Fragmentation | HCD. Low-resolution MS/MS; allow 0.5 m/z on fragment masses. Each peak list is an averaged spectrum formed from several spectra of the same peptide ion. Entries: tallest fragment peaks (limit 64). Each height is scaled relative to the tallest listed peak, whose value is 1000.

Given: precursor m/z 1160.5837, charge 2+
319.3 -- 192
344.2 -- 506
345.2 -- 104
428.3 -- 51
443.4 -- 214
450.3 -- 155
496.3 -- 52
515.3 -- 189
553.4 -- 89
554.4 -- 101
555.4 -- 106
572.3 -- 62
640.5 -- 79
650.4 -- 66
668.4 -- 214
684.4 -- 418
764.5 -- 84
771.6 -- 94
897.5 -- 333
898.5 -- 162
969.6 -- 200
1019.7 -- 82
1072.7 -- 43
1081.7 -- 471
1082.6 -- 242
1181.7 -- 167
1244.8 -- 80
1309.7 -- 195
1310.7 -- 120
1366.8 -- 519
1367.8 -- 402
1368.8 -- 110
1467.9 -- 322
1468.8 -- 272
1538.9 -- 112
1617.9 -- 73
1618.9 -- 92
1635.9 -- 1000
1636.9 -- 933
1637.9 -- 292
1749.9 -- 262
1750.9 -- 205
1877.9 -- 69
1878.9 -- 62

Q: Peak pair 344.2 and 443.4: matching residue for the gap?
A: The residue mass of valine (V) is 99.1, which matches the gap of 99.2.

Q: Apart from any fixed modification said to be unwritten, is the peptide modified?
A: Modifications to report: none.

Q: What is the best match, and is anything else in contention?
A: TIEVQNPATGEVLANVSFMGSR, probability 0.99

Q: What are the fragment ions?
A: y3 +GSR at 319.3, y4 +M at 450.3, y6 +SF at 684.4, y8 +NV at 897.5, y10 +LA at 1081.7, y12 +EV at 1309.7, y13 +G at 1366.8, y14 +T at 1467.9, y15 +A at 1538.9, y16 +P at 1635.9, y17 +N at 1749.9, y18 +Q at 1877.9, b3 +TIE at 344.2, b4 +V at 443.4, y16-18 at 1617.9, b5-18 at 553.4, b5-17 at 554.4, b6-17 at 668.4, b7-18 at 764.5, b16-18 or y16-17 at 1618.9, y8 iso1 at 898.5, y10 iso1 at 1082.6, y12 iso1 at 1310.7, y13 iso1 at 1367.8, y14 iso1 at 1468.8, y17 iso1 at 1750.9, y18 iso1 at 1878.9